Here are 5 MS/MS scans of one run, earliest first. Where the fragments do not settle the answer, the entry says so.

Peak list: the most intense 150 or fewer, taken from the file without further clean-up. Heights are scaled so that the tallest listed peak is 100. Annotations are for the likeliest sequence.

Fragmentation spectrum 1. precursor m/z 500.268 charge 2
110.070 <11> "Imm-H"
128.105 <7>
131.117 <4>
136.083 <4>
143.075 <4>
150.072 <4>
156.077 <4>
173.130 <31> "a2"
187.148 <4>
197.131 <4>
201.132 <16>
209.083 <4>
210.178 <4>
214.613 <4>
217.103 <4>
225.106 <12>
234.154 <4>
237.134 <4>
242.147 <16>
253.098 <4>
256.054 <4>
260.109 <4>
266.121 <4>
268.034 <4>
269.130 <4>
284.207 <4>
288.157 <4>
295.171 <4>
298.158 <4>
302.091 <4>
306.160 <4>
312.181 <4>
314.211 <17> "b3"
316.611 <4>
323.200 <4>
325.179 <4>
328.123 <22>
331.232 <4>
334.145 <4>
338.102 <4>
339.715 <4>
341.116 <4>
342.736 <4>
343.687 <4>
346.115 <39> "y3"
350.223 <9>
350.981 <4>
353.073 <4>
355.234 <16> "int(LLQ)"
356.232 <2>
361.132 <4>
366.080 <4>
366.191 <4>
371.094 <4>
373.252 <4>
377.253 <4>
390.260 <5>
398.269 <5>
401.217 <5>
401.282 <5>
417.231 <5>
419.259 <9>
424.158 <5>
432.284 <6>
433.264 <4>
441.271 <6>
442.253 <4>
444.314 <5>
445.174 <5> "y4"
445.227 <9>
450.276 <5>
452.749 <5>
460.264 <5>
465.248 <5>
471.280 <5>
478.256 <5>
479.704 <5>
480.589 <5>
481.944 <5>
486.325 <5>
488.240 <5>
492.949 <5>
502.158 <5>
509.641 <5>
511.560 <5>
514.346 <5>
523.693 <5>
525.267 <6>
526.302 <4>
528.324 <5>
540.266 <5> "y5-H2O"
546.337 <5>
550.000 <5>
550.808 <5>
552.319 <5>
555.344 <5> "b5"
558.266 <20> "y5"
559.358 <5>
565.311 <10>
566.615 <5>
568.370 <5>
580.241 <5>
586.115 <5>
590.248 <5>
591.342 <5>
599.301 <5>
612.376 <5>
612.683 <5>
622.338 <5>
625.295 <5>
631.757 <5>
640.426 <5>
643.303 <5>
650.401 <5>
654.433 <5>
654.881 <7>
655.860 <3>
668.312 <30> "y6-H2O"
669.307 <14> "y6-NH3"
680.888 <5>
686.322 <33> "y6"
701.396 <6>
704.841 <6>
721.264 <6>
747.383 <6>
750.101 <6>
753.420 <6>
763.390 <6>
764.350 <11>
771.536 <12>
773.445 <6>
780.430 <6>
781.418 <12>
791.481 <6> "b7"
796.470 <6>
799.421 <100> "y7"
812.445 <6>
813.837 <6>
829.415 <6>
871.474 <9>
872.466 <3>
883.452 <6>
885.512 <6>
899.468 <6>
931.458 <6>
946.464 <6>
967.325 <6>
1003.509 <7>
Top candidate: SLLQLVHSC
ID confidence: 95%
Alternatives: none

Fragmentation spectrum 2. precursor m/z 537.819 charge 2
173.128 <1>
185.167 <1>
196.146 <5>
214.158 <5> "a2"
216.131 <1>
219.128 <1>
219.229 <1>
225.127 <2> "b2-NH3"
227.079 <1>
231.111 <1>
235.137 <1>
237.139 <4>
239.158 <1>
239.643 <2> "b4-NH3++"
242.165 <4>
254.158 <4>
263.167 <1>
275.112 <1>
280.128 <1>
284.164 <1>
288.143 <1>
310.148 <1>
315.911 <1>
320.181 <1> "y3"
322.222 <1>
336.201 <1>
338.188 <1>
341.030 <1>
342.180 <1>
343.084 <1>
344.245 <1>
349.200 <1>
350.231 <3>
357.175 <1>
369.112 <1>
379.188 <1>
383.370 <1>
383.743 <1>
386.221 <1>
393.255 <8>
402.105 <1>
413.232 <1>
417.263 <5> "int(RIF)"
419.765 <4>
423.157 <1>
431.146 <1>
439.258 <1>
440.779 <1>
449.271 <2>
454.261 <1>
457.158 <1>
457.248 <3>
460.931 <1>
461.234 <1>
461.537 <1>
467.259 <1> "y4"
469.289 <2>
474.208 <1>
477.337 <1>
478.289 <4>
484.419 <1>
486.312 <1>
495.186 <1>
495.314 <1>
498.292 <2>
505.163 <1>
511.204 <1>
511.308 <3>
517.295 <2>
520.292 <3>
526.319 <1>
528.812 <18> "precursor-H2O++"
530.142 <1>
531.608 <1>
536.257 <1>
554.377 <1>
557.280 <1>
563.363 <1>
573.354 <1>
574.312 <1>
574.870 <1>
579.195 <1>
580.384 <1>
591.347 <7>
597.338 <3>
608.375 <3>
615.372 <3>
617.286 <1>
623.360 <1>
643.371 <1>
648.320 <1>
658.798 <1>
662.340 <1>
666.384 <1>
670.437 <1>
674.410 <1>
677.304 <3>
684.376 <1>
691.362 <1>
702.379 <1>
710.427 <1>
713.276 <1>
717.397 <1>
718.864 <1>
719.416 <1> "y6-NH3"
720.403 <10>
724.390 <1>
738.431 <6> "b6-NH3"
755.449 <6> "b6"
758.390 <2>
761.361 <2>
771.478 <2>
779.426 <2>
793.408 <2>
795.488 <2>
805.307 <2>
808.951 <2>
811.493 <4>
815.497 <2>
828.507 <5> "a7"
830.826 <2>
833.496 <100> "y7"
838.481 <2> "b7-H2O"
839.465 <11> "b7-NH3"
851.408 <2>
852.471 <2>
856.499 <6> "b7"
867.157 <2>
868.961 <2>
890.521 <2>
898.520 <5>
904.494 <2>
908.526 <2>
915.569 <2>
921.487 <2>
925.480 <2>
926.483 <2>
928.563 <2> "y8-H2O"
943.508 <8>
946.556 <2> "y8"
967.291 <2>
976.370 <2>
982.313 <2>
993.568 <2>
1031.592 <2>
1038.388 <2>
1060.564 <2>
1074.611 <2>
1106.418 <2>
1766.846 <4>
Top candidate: QLPRIFTSI
ID confidence: 80%
Alternatives: none

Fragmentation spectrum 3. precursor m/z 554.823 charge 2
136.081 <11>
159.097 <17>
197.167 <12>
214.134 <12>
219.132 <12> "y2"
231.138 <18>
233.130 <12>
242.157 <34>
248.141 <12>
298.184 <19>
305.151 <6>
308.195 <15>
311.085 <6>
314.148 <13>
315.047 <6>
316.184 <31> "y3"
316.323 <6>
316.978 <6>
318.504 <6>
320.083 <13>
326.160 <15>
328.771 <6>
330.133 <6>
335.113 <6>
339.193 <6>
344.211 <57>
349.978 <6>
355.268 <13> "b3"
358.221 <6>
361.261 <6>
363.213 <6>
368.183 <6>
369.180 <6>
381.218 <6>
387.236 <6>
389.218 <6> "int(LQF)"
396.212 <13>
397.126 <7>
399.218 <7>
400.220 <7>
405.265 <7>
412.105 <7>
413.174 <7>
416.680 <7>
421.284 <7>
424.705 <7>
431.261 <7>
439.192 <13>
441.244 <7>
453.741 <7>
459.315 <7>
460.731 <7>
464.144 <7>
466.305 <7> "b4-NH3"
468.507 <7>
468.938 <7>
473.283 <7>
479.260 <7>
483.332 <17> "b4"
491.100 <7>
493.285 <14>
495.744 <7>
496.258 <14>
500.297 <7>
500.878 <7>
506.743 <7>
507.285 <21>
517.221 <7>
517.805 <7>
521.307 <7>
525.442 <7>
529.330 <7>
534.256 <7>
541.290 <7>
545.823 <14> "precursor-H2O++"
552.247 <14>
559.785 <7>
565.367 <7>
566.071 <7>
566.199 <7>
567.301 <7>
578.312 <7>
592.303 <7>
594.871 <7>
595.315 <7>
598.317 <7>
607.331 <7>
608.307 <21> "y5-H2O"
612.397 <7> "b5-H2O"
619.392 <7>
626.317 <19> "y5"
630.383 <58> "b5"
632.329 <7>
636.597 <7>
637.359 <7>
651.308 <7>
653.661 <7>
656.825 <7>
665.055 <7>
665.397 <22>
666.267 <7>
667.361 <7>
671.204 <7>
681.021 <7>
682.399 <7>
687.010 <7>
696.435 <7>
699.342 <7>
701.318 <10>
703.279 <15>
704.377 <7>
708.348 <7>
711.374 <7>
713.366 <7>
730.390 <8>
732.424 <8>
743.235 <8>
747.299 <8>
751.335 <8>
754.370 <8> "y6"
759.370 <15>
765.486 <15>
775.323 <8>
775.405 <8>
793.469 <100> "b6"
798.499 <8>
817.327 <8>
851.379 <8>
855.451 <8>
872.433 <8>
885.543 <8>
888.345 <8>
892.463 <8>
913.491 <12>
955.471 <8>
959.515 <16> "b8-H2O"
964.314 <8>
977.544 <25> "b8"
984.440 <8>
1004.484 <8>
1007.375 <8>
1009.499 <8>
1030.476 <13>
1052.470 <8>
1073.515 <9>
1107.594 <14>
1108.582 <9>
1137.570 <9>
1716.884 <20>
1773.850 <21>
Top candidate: KLLQFYPSL
ID confidence: 65%
Alternatives: none

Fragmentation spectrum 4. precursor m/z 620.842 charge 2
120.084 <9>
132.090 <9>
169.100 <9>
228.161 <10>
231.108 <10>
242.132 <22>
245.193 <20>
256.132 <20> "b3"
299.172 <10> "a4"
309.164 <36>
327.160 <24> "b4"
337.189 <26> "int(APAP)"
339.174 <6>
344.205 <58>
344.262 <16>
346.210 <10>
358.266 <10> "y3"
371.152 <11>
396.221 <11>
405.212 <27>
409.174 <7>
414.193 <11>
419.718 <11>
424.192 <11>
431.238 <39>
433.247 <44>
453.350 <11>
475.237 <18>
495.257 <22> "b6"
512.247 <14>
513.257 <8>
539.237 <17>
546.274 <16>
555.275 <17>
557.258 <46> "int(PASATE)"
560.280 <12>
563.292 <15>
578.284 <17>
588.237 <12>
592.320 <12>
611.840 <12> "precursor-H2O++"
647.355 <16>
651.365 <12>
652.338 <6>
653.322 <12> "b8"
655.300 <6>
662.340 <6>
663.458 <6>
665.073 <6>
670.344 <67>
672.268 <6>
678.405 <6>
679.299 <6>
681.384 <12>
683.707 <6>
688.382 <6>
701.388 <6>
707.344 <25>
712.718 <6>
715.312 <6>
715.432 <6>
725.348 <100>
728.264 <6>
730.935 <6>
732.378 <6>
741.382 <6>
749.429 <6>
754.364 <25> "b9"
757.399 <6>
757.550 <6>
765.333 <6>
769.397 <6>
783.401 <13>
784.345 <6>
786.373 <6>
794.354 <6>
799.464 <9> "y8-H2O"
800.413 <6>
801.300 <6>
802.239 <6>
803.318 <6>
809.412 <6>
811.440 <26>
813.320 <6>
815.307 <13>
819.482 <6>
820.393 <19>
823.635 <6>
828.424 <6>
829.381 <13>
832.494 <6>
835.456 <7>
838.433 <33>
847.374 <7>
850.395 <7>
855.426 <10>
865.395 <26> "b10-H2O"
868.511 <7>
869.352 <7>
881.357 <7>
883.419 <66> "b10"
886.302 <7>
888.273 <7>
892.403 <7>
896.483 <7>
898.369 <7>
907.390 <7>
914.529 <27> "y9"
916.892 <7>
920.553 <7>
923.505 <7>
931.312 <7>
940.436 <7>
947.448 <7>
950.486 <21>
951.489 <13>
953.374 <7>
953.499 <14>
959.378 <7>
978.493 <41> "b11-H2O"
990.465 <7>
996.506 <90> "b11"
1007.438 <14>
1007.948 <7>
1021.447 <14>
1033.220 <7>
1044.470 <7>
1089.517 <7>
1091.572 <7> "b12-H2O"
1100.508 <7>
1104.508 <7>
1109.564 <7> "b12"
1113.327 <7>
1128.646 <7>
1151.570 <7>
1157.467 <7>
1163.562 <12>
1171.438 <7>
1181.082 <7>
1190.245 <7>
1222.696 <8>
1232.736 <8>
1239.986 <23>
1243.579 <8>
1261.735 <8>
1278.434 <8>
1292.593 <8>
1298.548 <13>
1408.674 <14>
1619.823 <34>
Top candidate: SAPAPASATEILL
ID confidence: 95%
Alternatives: none

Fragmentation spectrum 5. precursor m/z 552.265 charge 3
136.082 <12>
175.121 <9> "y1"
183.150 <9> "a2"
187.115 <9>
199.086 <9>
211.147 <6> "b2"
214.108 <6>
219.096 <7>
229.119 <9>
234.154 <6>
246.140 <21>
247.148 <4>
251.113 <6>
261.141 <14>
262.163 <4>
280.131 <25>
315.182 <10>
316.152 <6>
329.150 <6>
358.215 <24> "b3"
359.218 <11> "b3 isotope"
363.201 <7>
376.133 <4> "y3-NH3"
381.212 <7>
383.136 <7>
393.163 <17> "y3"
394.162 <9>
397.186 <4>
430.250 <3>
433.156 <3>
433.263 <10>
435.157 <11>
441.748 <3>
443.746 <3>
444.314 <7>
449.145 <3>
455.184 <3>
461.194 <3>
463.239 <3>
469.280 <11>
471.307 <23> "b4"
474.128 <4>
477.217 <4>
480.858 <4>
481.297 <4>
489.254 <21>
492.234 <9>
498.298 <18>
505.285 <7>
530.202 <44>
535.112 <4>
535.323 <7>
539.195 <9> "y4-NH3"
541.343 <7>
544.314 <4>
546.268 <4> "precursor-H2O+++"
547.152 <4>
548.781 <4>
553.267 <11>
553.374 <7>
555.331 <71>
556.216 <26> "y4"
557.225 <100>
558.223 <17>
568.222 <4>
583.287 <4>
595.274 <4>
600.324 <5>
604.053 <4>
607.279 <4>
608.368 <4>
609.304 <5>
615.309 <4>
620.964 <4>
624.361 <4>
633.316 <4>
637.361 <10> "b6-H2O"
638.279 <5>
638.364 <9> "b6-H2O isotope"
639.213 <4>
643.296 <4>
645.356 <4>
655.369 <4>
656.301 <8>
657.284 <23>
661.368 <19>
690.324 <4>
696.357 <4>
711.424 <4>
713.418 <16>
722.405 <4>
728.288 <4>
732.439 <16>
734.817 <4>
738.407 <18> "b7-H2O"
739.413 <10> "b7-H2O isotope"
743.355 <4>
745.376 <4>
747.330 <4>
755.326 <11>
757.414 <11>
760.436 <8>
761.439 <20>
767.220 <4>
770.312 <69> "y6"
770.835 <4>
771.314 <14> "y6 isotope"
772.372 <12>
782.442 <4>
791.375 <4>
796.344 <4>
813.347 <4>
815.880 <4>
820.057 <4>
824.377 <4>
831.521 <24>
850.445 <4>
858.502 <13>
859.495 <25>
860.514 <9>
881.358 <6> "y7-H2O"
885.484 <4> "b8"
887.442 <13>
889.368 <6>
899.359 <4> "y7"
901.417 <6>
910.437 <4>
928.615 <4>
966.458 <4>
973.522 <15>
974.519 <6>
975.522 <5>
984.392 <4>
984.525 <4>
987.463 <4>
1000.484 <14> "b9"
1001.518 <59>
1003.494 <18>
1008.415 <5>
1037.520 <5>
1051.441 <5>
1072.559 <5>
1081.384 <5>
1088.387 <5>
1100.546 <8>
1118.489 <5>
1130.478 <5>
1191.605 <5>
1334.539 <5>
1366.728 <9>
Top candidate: LPFLPSTEDVYDCR
ID confidence: 99%
Alternatives: none

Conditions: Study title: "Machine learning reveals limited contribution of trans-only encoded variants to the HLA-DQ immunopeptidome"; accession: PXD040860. Derived from Homo sapiens. Digestion: none; peptides measured without protease treatment. Acquisition instrument: TripleTOF 5600.